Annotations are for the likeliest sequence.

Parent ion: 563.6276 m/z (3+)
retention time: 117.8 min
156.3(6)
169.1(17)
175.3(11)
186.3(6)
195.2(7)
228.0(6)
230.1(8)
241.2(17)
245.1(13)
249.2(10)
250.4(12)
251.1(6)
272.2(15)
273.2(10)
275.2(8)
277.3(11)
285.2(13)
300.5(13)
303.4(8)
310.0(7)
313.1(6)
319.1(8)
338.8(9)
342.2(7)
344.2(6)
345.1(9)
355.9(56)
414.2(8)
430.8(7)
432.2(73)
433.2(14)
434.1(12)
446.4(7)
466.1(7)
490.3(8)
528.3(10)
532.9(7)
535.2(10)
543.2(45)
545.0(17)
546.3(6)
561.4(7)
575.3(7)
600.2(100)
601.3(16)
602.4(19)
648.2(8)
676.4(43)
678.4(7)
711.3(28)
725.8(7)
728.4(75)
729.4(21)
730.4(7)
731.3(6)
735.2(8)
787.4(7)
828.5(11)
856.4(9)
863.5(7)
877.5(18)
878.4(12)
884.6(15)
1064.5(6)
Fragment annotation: y6 600.2, y7 728.4, b3 432.2, y7-H2O^2+ 355.9, y5 543.2, b5 676.4, y7-NH3 711.3, y7 13C 729.4, y6 13C 601.3, y9 884.6, y5^2+ 272.2, b3 13C 433.2, b2-H2O 285.2, y1 175.3, y3 345.1, b2 303.4, y8^2+ or b3-H2O 414.2, a2 275.2, y4 446.4, b6-H2O 787.4, b1 156.3
Likeliest peptide: (+42.01)-IFEMLEGVQGPTAVR, 85% or something else, 15%
Modifications: acetylation on the N-terminus
Chemical formula: C75H121N19O23S
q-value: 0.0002
Measured neutral mass: 1687.861 Da

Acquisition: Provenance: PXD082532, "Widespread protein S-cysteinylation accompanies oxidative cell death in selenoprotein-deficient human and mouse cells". Species listed for the study: Homo sapiens and Mus musculus. The sample: extract: in-gel tryptic digest. For digestion, trypsin was used. Fragment spectra were generated by HCD and measured on Orbitrap Fusion Lumos. The fragment scans are low resolution (about ±0.5 m/z).